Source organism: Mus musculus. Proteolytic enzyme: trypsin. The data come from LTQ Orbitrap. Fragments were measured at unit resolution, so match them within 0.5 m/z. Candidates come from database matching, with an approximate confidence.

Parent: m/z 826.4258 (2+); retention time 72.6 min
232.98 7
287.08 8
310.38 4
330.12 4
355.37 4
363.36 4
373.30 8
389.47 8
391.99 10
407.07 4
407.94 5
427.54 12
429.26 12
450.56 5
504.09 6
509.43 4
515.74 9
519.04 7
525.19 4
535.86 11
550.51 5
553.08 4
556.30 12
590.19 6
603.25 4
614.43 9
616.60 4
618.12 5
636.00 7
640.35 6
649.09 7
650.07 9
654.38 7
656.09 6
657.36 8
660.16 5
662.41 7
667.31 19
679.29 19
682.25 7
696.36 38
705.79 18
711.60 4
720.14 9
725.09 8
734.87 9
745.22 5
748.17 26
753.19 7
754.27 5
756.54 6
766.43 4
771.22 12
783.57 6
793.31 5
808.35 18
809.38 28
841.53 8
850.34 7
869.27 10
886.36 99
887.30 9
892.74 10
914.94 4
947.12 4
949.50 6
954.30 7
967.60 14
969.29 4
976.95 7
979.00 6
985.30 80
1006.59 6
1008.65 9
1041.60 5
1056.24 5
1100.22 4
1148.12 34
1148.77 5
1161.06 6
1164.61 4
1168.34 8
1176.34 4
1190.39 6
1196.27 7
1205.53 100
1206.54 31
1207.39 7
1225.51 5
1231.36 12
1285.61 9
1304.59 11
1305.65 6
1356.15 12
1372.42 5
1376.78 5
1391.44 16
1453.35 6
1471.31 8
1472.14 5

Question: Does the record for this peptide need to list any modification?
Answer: Affirmative: a heavy SILAC label on R14.

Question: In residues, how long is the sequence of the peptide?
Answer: Length: 14 residues.

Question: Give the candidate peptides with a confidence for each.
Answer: FISVGYVDNTEFVR[Label:13C(6)], probability 0.99

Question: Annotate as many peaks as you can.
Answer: 232.98 (a2); 330.12 (b3-H2O); 429.26 (b4-H2O); 504.09 (b5); 556.30 (y4); 640.35 (y5-NH3); 657.36 (y5); 667.31 (b6); 696.36 (y12++); 766.43 (b7); 771.22 (y6); 869.27 (y7-NH3); 886.36 (y7); 887.30 (y7 isotope); 985.30 (y8); 1148.12 (y9); 1205.53 (y10); 1206.54 (y10 isotope); 1225.51 (b11); 1304.59 (y11); 1305.65 (y11 isotope); 1391.44 (y12)

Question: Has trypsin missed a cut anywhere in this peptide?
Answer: No missed sites.

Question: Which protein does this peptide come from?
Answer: H-2 class I histocompatibility antigen, D-K alpha chain (H2-D1, P14426), residues 46 to 59 (other genes whose proteins hold it: 4).

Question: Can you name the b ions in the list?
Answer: b5, b6, b7 and b11.